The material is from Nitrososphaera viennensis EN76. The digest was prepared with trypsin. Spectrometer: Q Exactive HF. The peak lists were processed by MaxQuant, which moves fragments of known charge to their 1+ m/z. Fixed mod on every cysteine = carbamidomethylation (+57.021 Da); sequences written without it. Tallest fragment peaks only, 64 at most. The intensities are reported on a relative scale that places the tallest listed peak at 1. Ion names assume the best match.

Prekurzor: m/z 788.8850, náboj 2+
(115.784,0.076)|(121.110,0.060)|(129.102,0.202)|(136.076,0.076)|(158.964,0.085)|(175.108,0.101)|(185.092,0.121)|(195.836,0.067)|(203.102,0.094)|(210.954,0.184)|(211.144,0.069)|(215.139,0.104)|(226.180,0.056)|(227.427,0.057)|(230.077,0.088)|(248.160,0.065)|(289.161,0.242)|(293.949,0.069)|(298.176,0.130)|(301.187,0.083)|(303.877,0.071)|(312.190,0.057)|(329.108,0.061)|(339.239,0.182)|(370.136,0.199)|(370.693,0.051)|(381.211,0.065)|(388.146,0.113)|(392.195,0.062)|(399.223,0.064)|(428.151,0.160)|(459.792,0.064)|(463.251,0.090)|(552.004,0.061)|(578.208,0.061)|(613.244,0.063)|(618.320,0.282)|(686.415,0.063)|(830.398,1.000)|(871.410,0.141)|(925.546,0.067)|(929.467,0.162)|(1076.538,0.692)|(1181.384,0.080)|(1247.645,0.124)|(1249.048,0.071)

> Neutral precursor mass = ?
1575.755 Da, calculated as (m/z − 1.00728) × 2.

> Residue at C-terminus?
That is arginine (R).

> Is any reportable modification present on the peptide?
No, there is none to report.

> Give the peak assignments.
- y(2) +NR, 289.161
- y(5) +ITD, 618.320
- y(7) +PD, 830.398
- y(8) +V, 929.467
- y(9) +F, 1076.538
- b(2) +DN, 230.077
- b(4) +TG, 388.146
- b(4)-H2O, 370.136
- int. IT, 215.139

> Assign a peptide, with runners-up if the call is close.
DNTGIFVPDITDNR
Conf.: 99%

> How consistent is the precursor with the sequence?
The m/z should be 788.8837 in theory, so the error is +1.6 ppm.

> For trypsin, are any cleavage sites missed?
There are none.

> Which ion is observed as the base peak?
m/z 830.398 represents y(7), namely the last 7 residues (PDITDNR), charge 1+.

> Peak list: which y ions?
y2, y5, y7, y8 and y9.